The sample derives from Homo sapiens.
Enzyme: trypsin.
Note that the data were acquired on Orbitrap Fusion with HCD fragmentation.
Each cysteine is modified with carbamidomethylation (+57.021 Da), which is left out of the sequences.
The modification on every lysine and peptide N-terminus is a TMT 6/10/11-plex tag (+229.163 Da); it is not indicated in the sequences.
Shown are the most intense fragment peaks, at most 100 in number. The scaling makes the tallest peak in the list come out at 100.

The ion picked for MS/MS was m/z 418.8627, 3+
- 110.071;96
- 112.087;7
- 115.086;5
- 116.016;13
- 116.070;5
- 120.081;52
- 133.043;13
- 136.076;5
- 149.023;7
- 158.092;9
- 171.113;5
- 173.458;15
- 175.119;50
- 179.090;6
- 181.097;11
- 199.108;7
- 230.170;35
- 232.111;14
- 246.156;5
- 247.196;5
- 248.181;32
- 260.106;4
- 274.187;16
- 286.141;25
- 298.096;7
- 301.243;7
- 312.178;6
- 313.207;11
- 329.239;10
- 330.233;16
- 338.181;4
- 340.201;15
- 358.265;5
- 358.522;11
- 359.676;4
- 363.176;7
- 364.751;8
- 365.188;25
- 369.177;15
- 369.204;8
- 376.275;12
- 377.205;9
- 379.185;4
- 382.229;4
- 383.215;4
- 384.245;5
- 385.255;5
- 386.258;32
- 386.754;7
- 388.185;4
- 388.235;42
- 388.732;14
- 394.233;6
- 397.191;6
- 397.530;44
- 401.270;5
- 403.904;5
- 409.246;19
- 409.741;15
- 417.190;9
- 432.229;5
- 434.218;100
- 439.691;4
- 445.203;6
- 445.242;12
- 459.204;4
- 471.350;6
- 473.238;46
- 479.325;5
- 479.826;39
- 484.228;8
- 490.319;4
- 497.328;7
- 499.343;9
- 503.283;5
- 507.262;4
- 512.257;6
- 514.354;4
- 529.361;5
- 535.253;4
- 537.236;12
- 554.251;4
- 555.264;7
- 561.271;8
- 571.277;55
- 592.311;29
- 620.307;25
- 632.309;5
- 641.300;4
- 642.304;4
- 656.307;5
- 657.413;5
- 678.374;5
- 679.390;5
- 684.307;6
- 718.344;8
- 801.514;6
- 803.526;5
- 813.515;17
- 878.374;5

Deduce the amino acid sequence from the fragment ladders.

Converting the precursor at m/z 418.8627 (3+) to neutral mass gives 1253.566 Da.

y ions in order from the C-terminus, measured from water plus a proton (19.018):
y1 175.119: +156.101 = R
y2 274.187: +99.068 = V
y3 434.218: +160.031 = C(+57.02)
y4 571.277: +137.059 = H
y5 718.344: +147.067 = F
y6 878.374: +160.030 = C(+57.02)
Remainder from the last y ion to MH+: 376.20 = M(+15.99) with the terminal +229.16

Start at 1.007 (a proton) and follow the b series from the N-terminus:
b1 377.205: +376.198 = M(+15.99) with the terminal +229.16
b2 537.236: +160.031 = C(+57.02)
b3 684.307: +147.071 = F

Match: M[+15.9949]CFHCVR, calculated mass 1253.567 Da.

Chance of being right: 99%
What each peak is: 175.119 (y1); 274.187 (y2); 434.218 (y3); 571.277 (y4); 286.141 (y4^2); 718.344 (y5); 359.676 (y5^2); 878.374 (y6); 439.691 (y6^2); 377.205 (b1); 537.236 (b2); 684.307 (b3); 158.092 (y1-NH3); 417.190 (y3-NH3); 554.251 (y4-NH3); 473.238 (b2-CH4SO); 620.307 (b3-CH4SO); 656.307 (a3); 397.530 (p-CH4SO^3); 110.071 (Imm-H); 112.087 (Imm-R-NH3); 120.081 (Imm-F); 133.043 (Imm-C(cam)); 230.170 (tag ion)